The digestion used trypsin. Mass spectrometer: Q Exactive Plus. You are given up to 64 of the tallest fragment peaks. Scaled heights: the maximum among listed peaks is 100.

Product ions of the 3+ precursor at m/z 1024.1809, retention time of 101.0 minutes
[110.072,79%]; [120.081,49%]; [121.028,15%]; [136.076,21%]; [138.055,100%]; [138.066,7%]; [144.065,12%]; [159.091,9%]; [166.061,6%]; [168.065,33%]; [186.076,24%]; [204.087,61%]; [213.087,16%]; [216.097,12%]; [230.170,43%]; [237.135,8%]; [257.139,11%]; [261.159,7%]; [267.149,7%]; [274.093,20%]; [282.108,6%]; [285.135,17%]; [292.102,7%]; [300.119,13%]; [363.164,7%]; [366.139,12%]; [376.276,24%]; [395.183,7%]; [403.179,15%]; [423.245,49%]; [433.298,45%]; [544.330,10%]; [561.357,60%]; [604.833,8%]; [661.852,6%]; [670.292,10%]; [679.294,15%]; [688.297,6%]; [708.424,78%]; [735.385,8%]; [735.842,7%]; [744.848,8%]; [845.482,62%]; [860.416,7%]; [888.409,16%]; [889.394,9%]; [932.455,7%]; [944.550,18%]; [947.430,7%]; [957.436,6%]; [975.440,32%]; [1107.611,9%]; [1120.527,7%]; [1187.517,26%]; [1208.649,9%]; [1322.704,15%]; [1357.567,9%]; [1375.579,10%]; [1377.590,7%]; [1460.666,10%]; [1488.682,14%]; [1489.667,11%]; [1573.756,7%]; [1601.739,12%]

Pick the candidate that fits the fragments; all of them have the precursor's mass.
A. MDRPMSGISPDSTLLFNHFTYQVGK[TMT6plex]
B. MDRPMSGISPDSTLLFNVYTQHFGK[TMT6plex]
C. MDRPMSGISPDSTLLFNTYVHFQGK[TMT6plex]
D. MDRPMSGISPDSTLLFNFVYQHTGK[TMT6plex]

Chosen: C (MDRPMSGISPDSTLLFNTYVHFQGK[TMT6plex]).

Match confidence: high
Fragment annotation:
imm(H) 110.072
imm(F) 120.081
imm(Y) 136.076
int. PD 213.087
int. NT 216.097
intact tag 230.170
int. VH 237.135
int. HF-CO 257.139
int. LF 261.159
int. SPD-H2O 282.108
int. HF 285.135
int. SPD 300.119
int. FNT 363.164
y1 376.276
b3 403.179
y5++ 423.245
y2 433.298
y3-NH3 544.330
y3 561.357
y8++ 604.833
y9++ 661.852
b13-H2O++ 679.294
b13++ 688.297
y4 708.424
y10++ 735.385
b14-H2O++ 735.842
b14++ 744.848
y5 845.482
a8 860.416
b8 888.409
y6 944.550
b9-H2O 957.436
b9 975.440
y7 1107.611
b11 1187.517
y8 1208.649
y9 1322.704
b13-H2O 1357.567
b13 1375.579
b14 1488.682
b15 1601.739